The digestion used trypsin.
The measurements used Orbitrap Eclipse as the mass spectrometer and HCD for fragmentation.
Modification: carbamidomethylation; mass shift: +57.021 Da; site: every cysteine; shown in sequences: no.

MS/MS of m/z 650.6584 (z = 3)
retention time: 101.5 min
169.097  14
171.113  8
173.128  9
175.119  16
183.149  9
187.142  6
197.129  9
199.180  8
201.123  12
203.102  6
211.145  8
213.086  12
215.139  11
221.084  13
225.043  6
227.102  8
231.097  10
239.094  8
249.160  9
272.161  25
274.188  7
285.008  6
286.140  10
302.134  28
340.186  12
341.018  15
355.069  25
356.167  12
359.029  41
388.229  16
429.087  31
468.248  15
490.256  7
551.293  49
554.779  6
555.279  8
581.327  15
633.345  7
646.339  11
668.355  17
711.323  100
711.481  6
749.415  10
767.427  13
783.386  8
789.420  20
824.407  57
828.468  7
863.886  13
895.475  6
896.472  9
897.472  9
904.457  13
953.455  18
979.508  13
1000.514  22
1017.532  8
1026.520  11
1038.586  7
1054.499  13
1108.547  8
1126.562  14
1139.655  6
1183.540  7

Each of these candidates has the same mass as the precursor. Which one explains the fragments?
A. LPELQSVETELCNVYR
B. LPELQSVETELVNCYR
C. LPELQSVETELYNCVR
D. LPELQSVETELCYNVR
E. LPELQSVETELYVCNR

D, peptide LPELQSVETELCYNVR. The number of matched b and y ions is 15 for A, 14 for B, 15 for C, 17 for D and 14 for E.

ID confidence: 98%
Labelled peaks:
- 711.323: y5
- 824.407: y6
- 551.293: y4
- 953.455: y7
- 668.355: b6
- 388.229: y3
- 175.119: y1
- 468.248: PELQ internal
- 581.327: b5
- 1126.562: b10
- 1054.499: y8
- 979.508: b9-H2O
- 767.427: b7
- 213.086: ET-H2O internal
- 340.186: b3
- 356.167: y5++
- 231.097: ET internal
- 749.415: b7-H2O
- 897.472: b8 13C
- 896.472: b8
- 183.149: a2
- 211.145: b2
- 227.102: PE internal
- 555.279: PELQS internal
- 1108.547: b10-H2O
- 1183.540: y9
- 274.188: y2
- 203.102: ET-CO internal